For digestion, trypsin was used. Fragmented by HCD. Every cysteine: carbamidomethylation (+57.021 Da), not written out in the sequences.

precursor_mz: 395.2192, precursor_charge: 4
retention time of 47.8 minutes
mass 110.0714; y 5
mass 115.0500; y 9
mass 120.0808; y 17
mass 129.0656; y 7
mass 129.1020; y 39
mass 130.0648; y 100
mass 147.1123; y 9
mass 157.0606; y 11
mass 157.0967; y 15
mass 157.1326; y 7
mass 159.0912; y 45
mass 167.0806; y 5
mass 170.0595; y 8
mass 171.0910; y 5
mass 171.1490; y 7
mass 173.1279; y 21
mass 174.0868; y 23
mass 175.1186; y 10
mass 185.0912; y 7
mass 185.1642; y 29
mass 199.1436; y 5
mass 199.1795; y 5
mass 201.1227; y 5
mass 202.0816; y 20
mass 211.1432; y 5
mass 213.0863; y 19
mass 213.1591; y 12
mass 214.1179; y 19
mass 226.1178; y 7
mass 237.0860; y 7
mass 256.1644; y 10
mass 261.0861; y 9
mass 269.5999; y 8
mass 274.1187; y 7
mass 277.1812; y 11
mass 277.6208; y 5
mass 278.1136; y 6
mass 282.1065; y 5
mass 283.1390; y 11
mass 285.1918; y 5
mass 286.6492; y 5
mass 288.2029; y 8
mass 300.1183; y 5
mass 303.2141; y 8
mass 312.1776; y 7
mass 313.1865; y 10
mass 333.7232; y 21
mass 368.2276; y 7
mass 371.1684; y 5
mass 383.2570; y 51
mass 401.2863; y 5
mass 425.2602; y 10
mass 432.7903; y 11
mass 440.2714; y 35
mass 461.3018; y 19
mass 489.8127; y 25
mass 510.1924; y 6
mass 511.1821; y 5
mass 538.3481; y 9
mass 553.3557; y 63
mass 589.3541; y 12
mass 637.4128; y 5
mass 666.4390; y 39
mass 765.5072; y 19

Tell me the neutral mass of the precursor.
The neutral mass is 1576.848 Da, from (m/z − 1.00728) × 4.

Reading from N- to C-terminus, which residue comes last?
Lysine, symbol K.

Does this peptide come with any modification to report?
No, none.

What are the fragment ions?
147.1123 = y1, 303.2141 = y2, 440.2714 = y3, 553.3557 = y4, 277.1812 = y4++, 666.4390 = y5, 333.7232 = y5++, 765.5072 = y6, 383.2570 = y6++, 432.7903 = y7++, 461.3018 = y8++, 489.8127 = y9++, 202.0816 = b2, 129.1020 = y1-H2O, 282.1065 = b3-NH3, 174.0868 = a2, 115.0500 = int. GG, 157.0967 = int. GV, 167.0806 = int. SP-H2O, 171.1490 = int. VV-CO, 185.0912 = int. SP, 185.1642 = int. VI-CO, 199.1436 = int. VV, 213.0863 = int. PD, 213.1591 = int. VI, 214.1179 = int. GGV, 256.1644 = int. GVV, 300.1183 = int. SPD, 313.1865 = int. GGVV, 110.0714 = imm(H), 159.0912 = imm(W)

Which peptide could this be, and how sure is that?
1) NSPDWGGVVILHRK - 0.99

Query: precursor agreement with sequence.
Calc. m/z 395.2191, error +0.2 ppm.